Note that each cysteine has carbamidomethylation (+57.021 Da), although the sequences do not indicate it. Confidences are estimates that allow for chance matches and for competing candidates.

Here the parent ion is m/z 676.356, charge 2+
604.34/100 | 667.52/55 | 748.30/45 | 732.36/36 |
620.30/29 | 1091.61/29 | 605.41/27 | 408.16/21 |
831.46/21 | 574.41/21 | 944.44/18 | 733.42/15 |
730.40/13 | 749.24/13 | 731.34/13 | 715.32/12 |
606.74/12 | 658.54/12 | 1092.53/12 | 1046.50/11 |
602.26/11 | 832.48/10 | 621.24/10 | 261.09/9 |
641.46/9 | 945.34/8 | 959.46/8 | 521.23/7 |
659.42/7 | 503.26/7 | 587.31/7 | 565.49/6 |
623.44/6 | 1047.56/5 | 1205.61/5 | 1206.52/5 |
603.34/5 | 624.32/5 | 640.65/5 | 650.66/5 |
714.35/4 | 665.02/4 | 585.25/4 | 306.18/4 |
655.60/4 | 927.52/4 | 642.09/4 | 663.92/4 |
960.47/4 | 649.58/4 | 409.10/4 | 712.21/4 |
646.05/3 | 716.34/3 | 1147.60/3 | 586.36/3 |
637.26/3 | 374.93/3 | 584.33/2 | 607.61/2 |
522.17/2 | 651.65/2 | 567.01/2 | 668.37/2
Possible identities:
1) GFTSQVQPVFNK 0.99
Modifications: none | Monoisotopic mass: 1350.6932 Da | Bond coverage: 9 of 11 | Measured neutral mass: 1350.697 Da | Order taken from the database: G1-F2, P8-V9
Identified fragments: y5+ 604.34, parent-H2O++ 667.52, b7+ 748.30, y6+ 732.36, b6+ 620.30, b10+ 1091.61, y5+ isotope 605.41, y3+ 408.16, y7+ 831.46, y10++ 574.41, b9+ 944.44, y6+ isotope 733.42, b7-H2O+ 730.40, b7+ isotope 749.24, y6-NH3+ 715.32, b10+ isotope 1092.53, y9+ 1046.50, b6-H2O+ 602.26, y7+ isotope 832.48, b6+ isotope 621.24, y2+ 261.09, b9+ isotope 945.34, y8+ 959.46, b5+ 521.23, b5-H2O+ 503.26, y5-NH3+ 587.31, y9+ isotope 1047.56, b11+ 1205.61, y6-H2O+ 714.35, b3+ 306.18, b9-NH3+ 927.52, y8+ isotope 960.47, y3+ isotope 409.10, y6-NH3+ isotope 716.34, y10+ 1147.60, b5+ isotope 522.17

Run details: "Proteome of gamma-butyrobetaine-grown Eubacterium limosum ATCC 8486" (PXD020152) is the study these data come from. Sample: Eubacterium limosum. Experimental condition: strain: ATCC 8486; genome: CP019962.1; material: cells; treatment: gamma-butyrobetaine as growth substrate; dose: 50 mM; medium: defined anaerobic low salt medium. Proteins were digested with trypsin. These spectra were measured on Orbitrap Fusion. Fragments were measured at unit resolution, so match them within 0.5 m/z.